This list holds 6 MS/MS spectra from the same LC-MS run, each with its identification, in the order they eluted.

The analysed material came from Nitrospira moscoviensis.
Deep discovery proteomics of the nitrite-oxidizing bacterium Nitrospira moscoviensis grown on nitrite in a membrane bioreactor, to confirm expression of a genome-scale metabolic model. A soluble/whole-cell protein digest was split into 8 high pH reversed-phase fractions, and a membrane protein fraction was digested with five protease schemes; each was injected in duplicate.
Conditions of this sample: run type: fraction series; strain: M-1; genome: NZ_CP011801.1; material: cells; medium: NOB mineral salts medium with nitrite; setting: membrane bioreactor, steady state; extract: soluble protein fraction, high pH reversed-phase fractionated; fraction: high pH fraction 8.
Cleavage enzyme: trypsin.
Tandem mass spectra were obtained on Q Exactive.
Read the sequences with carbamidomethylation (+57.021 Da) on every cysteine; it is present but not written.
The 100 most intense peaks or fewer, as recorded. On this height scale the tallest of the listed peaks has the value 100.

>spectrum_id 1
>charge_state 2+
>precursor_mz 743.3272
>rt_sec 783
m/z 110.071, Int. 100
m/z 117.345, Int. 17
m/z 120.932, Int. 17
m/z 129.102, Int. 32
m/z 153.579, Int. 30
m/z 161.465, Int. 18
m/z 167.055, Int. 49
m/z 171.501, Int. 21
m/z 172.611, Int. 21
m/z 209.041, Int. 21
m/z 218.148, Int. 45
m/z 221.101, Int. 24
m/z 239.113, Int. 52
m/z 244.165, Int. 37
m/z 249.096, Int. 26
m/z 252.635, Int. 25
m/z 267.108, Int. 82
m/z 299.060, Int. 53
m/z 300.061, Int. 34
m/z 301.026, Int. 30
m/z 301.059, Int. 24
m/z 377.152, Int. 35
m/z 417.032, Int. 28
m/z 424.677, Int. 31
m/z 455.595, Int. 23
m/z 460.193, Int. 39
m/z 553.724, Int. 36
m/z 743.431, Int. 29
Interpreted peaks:
imm(H)	110.071
b2	267.108
a2	239.113
y2	218.148
b9 2+	460.193
b3-H2O	377.152
y1-H2O	129.102
b8 2+	424.677
b2-H2O	249.096
Top candidate: HEQGAGHMAEGYAK
Conf.: 90%
Modifications: none | Molecular formula: C62H92N20O21S | Residues the ladder does not order: H1-E2, Q3-M8, E10-Y12, A13-K14

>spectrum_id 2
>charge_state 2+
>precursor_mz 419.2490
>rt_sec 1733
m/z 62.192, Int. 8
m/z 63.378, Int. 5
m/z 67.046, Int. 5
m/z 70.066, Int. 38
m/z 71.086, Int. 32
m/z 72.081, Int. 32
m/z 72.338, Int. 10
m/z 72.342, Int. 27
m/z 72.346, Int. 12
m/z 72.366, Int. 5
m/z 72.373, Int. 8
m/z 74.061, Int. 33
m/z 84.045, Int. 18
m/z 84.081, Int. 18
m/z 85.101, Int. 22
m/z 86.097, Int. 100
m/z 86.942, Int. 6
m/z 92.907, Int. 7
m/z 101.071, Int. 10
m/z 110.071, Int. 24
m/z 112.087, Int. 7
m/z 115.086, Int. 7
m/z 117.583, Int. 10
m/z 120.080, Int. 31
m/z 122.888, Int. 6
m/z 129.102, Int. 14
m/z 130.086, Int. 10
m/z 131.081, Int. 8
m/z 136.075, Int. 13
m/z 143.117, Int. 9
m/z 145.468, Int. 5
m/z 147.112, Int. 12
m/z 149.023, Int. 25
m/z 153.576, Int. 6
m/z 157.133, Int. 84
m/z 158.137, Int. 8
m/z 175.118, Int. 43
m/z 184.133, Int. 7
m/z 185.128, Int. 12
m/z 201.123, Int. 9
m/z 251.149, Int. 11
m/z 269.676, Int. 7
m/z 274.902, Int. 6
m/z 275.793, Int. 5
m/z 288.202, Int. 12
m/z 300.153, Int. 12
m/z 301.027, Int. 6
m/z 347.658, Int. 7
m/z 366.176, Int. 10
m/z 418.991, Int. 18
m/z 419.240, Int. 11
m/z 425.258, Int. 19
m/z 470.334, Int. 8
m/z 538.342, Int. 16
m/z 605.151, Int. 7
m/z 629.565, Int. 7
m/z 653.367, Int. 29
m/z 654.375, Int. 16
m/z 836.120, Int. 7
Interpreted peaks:
imm(L/I)	86.097
a2	157.133
y1	175.118
y5	653.367
imm(H)	110.071
y3	425.258
y4	538.342
y5 isotope	654.375
y2	288.202
b3	300.153
b2	185.128
DIH internal	366.176
a2 isotope	158.137
y4 2+	269.676
imm(R-NH3)	112.087
Top candidate: AIDIHLR
Conf.: 99%
Modifications: none | Molecular formula: C37H64N12O10 | Residues the ladder does not order: A1-I2

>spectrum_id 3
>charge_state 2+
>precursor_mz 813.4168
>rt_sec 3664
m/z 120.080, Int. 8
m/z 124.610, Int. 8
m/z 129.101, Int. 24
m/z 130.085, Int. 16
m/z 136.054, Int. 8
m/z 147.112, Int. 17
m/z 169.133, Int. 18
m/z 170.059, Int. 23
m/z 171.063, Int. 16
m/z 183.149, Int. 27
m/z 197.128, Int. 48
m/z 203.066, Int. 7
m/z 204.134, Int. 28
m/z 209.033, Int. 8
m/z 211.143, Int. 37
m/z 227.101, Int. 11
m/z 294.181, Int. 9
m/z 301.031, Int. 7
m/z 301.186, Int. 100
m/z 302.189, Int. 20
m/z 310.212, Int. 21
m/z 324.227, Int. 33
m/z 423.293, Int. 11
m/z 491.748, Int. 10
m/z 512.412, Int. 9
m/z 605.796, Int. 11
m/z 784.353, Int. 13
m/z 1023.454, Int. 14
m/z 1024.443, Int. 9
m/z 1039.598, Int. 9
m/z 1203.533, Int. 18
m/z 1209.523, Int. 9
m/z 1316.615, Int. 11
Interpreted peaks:
b2	197.128
PLL internal	324.227
y1-H2O	129.101
b3	310.212
y10	1203.533
a2	169.133
y1	147.112
y1-NH3	130.085
y9-NH3	1023.454
y7	784.353
y11	1316.615
b4	423.293
y2	294.181
imm(F)	120.080
Top candidate: VPLLYQQSACATFK
Conf.: 90%
Modifications: only the fixed ones | Molecular formula: C74H116N18O21S | Residues the ladder does not order: V1-P2, Y5-Q7, S8-T12

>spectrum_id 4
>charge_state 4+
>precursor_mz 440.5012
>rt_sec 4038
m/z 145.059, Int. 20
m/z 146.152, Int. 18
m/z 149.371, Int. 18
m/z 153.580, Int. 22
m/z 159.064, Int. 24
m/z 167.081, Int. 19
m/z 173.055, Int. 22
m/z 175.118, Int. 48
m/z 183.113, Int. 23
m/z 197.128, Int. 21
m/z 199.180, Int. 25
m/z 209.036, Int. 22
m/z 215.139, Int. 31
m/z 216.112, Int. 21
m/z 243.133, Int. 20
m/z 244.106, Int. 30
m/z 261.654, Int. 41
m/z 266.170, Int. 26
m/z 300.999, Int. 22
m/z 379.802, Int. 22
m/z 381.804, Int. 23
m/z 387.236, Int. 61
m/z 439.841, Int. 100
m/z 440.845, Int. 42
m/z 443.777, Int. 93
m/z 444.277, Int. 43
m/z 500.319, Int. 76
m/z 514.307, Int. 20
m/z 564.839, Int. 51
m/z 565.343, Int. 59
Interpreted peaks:
y7 2+	443.777
y8 2+	500.319
y6 2+	387.236
y9 2+ isotope	565.343
y9 2+	564.839
y1	175.118
y7 2+ isotope	444.277
y4 2+	266.170
b4-H2O 2+	243.133
y4-NH3	514.307
Top candidate: M[+15.9949]KLNGAEILLESLRR
Conf.: 90%
Modifications: oxidation on M1 | Molecular formula: C75H135N23O23S | Residues the ladder does not order: M1-A6, L10-E11, S12-R14

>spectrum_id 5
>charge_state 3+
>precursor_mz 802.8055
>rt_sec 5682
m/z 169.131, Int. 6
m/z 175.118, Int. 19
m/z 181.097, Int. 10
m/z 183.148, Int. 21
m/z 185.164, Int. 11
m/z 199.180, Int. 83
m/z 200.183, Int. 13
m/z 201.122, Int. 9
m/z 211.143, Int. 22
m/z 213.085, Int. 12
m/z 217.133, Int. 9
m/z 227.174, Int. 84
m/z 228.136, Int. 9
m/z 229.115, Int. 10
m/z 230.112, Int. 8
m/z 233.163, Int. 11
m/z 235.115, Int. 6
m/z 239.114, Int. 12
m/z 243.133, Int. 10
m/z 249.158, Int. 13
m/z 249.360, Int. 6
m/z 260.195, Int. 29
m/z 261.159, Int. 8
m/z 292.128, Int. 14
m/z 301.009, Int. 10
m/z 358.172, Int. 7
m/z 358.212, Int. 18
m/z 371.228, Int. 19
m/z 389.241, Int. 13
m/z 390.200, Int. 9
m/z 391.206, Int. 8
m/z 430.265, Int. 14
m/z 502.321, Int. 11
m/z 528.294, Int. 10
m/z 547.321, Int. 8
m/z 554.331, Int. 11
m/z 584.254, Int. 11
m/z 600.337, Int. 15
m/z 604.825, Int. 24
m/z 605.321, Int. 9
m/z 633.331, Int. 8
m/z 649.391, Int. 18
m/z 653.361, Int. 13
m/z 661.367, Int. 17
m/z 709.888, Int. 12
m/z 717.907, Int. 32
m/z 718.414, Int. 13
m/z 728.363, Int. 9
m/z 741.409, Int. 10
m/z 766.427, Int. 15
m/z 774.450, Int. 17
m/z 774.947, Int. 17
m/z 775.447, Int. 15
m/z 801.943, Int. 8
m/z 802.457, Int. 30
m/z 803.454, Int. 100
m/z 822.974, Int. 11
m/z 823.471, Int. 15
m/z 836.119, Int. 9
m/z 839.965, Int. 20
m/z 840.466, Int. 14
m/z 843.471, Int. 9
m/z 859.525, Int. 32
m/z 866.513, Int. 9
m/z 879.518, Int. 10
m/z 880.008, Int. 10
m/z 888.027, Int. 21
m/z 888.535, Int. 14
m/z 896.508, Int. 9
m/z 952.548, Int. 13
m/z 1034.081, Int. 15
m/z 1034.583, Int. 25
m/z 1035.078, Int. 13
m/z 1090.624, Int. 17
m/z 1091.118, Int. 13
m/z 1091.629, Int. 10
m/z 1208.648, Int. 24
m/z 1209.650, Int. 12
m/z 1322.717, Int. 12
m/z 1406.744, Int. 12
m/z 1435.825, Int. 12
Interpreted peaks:
b2	227.174
a2	199.180
b12 2+	717.907
y7	859.525
y2	260.195
y17 2+ isotope	1034.583
PI internal	211.143
y15 2+	888.027
PI-CO internal	183.148
y3-H2O	371.228
y5	649.391
PIF internal	358.212
b13 2+	774.450
b13 2+ isotope	774.947
y18 2+	1090.624
PIFIE internal	600.337
b13 2+ 2nd isotope	775.447
y17 2+	1034.081
b14 2+ isotope	823.471
y7 2+	430.265
y15 2+ isotope	888.535
y16 2+	952.548
a2 isotope	200.183
y3	389.241
b12 2+ isotope	718.414
y18 2+ isotope	1091.118
y17 2+ 2nd isotope	1035.078
IF-CO internal	233.163
y4	502.321
b14 2+	822.974
EL internal	243.133
b15 2+	879.518
y18 2+ 2nd isotope	1091.629
FIE internal	390.200
IF internal	261.159
Top candidate: ILIYEHRPIAVELPIFIELK
Conf.: 99%
Modifications: none | Molecular formula: C117H188N26O28 | Residues the ladder does not order: H6-E12, L19-K20

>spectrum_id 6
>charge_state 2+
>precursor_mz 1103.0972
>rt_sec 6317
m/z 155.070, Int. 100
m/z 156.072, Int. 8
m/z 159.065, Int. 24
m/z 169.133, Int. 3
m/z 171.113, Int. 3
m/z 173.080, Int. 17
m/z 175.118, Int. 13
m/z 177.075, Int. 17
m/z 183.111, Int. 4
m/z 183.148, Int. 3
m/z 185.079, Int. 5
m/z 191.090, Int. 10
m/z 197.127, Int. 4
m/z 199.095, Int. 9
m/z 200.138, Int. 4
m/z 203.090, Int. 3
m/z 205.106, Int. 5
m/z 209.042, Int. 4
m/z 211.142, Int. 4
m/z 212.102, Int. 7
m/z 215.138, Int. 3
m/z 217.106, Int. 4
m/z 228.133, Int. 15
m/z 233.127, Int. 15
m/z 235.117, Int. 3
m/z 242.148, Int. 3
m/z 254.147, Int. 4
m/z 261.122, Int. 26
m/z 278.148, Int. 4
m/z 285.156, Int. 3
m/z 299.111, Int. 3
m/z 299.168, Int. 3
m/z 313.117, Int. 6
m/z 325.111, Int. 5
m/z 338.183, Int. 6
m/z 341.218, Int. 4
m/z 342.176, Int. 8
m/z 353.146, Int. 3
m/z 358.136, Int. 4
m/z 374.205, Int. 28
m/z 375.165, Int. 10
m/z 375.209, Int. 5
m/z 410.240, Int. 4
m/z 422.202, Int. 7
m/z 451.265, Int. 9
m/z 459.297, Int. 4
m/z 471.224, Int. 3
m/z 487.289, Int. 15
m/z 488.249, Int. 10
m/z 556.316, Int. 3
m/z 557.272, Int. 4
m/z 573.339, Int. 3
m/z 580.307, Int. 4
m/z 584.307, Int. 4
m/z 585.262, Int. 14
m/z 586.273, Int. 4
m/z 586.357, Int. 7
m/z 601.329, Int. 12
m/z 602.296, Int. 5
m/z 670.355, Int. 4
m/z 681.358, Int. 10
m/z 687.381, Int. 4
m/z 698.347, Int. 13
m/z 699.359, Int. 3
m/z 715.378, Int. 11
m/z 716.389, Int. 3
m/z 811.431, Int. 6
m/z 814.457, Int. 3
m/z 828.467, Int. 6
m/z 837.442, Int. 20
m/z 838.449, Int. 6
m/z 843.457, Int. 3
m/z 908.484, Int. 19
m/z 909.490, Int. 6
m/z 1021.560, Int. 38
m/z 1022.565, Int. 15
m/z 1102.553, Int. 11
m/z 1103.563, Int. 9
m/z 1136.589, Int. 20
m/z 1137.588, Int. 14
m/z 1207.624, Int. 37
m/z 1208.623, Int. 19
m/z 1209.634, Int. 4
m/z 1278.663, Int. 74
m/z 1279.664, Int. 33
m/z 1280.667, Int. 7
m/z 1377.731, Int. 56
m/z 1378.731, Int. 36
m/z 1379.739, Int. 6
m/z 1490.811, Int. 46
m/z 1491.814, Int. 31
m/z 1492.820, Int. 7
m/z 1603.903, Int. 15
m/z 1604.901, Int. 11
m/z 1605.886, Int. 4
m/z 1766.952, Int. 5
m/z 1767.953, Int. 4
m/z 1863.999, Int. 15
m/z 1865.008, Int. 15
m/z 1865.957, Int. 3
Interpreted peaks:
y12	1278.663
y13	1377.731
y14	1490.811
y9	1021.560
y11	1207.624
y13 isotope	1378.731
y12 isotope	1279.664
y14 isotope	1491.814
PYL internal	374.205
PY internal	261.122
y10	1136.589
y7	837.442
y8	908.484
y11 isotope	1208.623
b3	228.133
y17 isotope	1865.008
y15	1603.903
y17	1863.999
PY-CO internal	233.127
y9 isotope	1022.565
PYLL internal	487.289
y10 isotope	1137.588
b6-NH3	585.262
b7-NH3	698.347
y1	175.118
y15 isotope	1604.901
b7	715.378
NPY internal	375.165
y5	681.358
INPY internal	488.249
y3	451.265
b4	342.176
NP internal	212.102
b5-NH3	422.202
y14 2nd isotope	1492.820
PYLLV internal	586.357
y12 2nd isotope	1280.667
y13 2nd isotope	1379.739
y2	338.183
b8-NH3	811.431
b8	828.467
y8 isotope	909.490
y7 isotope	838.449
y16	1766.952
PYL internal isotope	375.209
b6	602.296
y4	580.307
y16 isotope	1767.953
y11 2nd isotope	1209.634
IAGV internal	341.218
a3	200.138
a7	687.381
GIN internal	285.156
GI internal	171.113
VAA internal	242.148
Top candidate: GGINPYLLVAADIAGVTEIYR
Conf.: 99%
Modifications: none | Molecular formula: C101H161N25O30 | Residues the ladder does not order: G1-I3, G15-V16